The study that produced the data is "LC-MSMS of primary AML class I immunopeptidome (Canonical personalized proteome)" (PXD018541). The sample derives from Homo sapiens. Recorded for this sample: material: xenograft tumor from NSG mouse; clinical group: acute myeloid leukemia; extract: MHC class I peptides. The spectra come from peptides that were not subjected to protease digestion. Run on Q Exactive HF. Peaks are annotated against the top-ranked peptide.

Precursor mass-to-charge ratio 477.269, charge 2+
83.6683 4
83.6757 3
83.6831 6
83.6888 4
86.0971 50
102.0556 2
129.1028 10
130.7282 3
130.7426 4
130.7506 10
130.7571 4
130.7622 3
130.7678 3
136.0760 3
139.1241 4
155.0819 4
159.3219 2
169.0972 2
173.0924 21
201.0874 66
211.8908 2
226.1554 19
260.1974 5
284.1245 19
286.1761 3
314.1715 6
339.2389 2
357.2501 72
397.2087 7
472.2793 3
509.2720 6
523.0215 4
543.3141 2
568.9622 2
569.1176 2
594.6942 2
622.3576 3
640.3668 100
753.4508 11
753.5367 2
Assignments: 640.3668 y6, 357.2501 y3, 201.0874 b2, 86.0971 immonium L/I, 173.0924 a2, 226.1554 int(PK), 284.1245 int(PAD), 753.4508 y7, 397.2087 int(IPAD), 314.1715 b3, 509.2720 int(PADPK), 260.1974 y2, 472.2793 y4, 622.3576 y6-H2O, 286.1761 a3, 102.0556 immonium E, 543.3141 y5, 169.0972 int(PA), 339.2389 y3-H2O
Shortlist:
1) AEIPADPKL, firm, 99%
PTMs: none; Intensity explained: 83%; Bonds covered: 6 of 8; Protein match: Dedicator of cytokinesis protein 8 (DOCK8, Q8NF50); Position in protein: 1998-2006; Observed mass: 952.523 Da